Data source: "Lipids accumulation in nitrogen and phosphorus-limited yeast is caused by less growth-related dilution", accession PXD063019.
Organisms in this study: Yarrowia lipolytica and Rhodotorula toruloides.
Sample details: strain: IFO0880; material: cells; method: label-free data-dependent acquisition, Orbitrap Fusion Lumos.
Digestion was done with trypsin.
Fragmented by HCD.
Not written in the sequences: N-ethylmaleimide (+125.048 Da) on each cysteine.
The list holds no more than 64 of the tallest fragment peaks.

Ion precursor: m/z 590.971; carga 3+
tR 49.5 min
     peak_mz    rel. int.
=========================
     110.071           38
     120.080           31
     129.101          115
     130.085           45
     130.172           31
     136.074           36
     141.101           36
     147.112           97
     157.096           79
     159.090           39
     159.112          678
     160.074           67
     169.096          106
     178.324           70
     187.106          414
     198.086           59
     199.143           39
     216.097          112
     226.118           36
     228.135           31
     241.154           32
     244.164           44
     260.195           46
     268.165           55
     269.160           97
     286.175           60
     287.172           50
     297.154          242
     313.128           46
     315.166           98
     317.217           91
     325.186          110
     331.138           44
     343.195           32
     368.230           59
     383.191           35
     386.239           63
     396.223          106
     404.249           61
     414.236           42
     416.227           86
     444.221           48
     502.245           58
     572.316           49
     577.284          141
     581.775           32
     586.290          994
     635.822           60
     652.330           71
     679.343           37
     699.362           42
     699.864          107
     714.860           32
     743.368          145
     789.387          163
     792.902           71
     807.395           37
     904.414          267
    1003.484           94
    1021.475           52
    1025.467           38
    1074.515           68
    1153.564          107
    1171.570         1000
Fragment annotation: 147.112: y1 +K; 652.330: y6; 789.387: y7 +H; 904.414: y8 +D; 1003.484: y9 +V; 502.245: y9^2; 1074.515: y10 +A; 1171.570: y11 +P; 586.290: y11^2; 635.822: y12^2 +V; 679.343: y13^2 +S; 714.860: y14^2 +A; 743.368: y15^2 +G; 792.902: y16^2 +V; 187.106: b2 +SV; 286.175: b3 +V; 343.195: b4 +G; 414.236: b5 +A; 129.101: y1-H2O; 130.085: y1-NH3; 1153.564: y11-H2O; 577.284: y11-H2O^2; 169.096: b2-H2O; 268.165: b3-H2O; 325.186: b4-H2O; 396.223: b5-H2O; 159.112: a2; 386.239: a5; 157.096: internal VG; 198.086: internal GAS-H2O; 199.143: internal VV; 216.097: internal GAS; 228.135: internal VGA; 315.166: internal VGAS; 383.191: internal PAVD; 110.071: Imm-H; 120.080: Imm-F
Interpretation: SVVGASVPAVDHFSEAAK - very strong
Mods: none
Chemical formula: C78H123N21O26
Calculated mass: 1769.8948 Da
Matched intensity: 78%
Bonds covered: 12 of 17
Residues whose order the peaks leave open: S1-V2, F13-A17